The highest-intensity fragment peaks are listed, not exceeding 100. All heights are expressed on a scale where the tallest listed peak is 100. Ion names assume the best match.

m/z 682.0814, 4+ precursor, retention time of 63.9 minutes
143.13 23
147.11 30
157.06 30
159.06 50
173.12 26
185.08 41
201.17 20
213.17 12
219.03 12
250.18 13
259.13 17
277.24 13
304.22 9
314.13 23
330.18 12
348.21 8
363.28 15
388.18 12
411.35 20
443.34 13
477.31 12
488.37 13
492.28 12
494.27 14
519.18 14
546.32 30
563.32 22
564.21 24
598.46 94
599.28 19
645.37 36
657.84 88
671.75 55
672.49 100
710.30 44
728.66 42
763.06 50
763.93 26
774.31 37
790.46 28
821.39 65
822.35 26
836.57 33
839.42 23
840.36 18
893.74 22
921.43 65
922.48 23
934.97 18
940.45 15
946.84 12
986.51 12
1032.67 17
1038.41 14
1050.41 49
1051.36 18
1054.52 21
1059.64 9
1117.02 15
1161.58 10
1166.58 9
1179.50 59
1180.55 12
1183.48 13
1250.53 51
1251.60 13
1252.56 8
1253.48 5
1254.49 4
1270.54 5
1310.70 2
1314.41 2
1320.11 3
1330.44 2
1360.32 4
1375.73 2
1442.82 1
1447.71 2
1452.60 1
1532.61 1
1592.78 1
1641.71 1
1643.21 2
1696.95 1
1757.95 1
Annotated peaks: 147.11 [y1]; 250.18 [y2]; 363.28 [y3]; 492.28 [y4]; 563.32 [y5]; 710.30 [y6]; 839.42 [y7]; 940.45 [y8]; 1054.52 [y9]; 1183.48 [y10]; 1270.54 [y11]; 821.39 [b8]; 411.35 [b8^2]; 488.37 [b10^2]; 598.46 [b12^2]; 671.75 [b13^2]; 728.66 [b14^2]; 836.57 [b16^2]; 893.74 [b17^2]; 763.06 [b15-18^2]; 934.97 [b18-18^2]; 822.35 [b8 isotope]
Candidate sequences:
- RSGAQAIHPGYGFLSENTEFAELCK | 99%
Formula: C120H181N33O38S; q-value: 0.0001

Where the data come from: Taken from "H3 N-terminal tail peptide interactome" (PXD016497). The specimen is from Xenopus laevis. The study asks why the histone variant H3.3, and in particular its serine 31, is required for Xenopus gastrulation. Biotinylated H3.3 N-terminal tail peptides (wild type, S31A, phospho-mimic S31D) were used as baits in pull-downs from interphase or mitotic Xenopus egg extracts to identify proteins attracted or repelled by the S31 change. The digest was prepared with trypsin. Acquisition details: instrument Orbitrap Fusion, fragmentation HCD. The fragment scans are low resolution (about ±0.5 m/z).